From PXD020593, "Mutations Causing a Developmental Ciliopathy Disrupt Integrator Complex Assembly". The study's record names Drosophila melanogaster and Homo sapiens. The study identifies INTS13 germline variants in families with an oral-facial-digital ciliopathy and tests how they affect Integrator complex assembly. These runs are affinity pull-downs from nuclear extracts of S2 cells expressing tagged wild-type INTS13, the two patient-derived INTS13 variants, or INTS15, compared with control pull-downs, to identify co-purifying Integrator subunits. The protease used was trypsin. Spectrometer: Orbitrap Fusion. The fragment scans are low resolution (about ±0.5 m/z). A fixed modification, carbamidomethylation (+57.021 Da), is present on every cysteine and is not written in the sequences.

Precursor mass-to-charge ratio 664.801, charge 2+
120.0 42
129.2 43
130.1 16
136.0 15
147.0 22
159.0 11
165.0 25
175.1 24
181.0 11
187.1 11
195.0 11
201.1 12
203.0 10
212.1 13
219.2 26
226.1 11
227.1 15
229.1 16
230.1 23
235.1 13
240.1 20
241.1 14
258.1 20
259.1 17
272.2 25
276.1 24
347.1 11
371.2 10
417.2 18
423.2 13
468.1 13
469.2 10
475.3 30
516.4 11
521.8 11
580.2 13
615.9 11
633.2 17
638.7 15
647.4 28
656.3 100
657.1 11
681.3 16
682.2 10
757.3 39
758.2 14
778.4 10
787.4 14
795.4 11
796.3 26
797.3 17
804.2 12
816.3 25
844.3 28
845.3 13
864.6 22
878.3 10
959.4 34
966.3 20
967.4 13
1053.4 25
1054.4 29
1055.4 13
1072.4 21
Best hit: M[Oxidation]QSGIDTYGQGR (almost certain, 99%)
Calculated mass: 1327.5827 Da
Explained intensity: 22%
Bond coverage: 7 of 11
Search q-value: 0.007
Species: Drosophila melanogaster
Neutral mass: 1327.587 Da
Order not fixed by the main ion series: M1-Q2, G4-I5, G9-G11
Peak assignments: a1 (120.0), immonium Y (136.0), y1 (175.1), b2-H2O (258.1), b2 (276.1), y4 (417.2), y5 (580.2), y6 (681.3), y7 (796.3), y7 isotope (797.3), y9 (966.3), y9 isotope (967.4), y10 (1053.4)